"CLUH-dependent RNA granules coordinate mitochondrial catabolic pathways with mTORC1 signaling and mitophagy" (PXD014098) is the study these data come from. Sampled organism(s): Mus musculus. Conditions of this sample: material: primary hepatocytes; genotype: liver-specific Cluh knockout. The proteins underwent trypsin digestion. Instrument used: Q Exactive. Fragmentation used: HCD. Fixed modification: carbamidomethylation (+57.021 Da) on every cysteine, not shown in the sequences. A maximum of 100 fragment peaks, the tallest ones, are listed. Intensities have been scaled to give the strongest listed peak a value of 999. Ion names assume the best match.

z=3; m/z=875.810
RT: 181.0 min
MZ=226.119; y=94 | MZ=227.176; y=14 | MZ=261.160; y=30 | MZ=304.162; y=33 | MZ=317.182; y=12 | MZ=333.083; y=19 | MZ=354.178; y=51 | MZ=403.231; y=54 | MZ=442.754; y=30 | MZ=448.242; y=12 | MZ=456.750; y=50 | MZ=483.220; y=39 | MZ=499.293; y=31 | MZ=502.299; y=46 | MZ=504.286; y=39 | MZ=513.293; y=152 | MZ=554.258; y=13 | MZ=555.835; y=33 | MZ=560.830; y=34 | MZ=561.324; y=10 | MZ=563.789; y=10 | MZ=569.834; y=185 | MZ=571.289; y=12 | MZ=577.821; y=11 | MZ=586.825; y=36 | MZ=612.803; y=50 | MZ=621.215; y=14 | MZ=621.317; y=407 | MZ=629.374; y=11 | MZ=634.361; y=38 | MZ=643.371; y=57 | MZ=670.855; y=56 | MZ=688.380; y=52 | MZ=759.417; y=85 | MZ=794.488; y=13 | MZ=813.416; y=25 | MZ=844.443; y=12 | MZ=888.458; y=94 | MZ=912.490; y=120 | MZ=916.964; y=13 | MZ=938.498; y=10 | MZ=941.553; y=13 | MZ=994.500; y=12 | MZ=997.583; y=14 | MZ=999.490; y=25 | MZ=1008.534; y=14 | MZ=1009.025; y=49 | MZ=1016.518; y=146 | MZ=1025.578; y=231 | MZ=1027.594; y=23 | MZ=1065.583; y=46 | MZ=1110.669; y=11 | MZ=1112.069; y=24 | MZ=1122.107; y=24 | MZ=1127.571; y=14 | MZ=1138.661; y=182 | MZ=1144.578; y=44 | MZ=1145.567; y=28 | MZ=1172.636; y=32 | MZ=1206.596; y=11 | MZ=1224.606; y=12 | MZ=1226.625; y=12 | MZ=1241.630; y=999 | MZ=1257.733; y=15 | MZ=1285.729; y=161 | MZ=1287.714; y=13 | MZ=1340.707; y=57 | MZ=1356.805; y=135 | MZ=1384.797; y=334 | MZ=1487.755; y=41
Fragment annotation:
304.162,y_2 +ER
403.231,y_3 +V
502.299,y_4 +V
688.380,y_5 +W
759.417,y_6 +A
888.458,y_7 +E
1016.518,y_8 +Q
1144.578,y_9 +Q
1241.630,y_10 +P
621.317,y_10^2
1340.707,y_11 +V
670.855,y_11^2
1487.755,y_12 +F
813.416,b_8
912.490,b_9 +V
456.750,b_9^2
1025.578,b_10 +I
513.293,b_10^2
1138.661,b_11 +L
569.834,b_11^2
1285.729,b_12 +F
643.371,b_12^2
1384.797,b_13 +V
999.490,y_8-17
563.789,y_9-18^2
1224.606,y_10-17
612.803,y_10-17^2
504.286,b_10-18^2
560.830,b_11-18^2
561.324,b_11-17^2
634.361,b_12-18^2
997.583,a_10
1110.669,a_11
1257.733,a_12
1356.805,a_13
226.119,internal PQ
227.176,internal IL
261.160,internal LF
354.178,internal PQQ
483.220,internal PQQE
554.258,internal PQQEA
Candidates:
  SSGLPRNTVILFVPQQEAWVVER [0.99]
Formula: C119H189N33O34 | Matched intensity: 88% | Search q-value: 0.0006 | Protein: Stomatin-like protein 2, mitochondrial (Stoml2, Q99JB2) | Position in protein: 29-51 | Measured neutral mass: 2624.408 Da | Order not shown by the fragments: S1-T8, E22-R23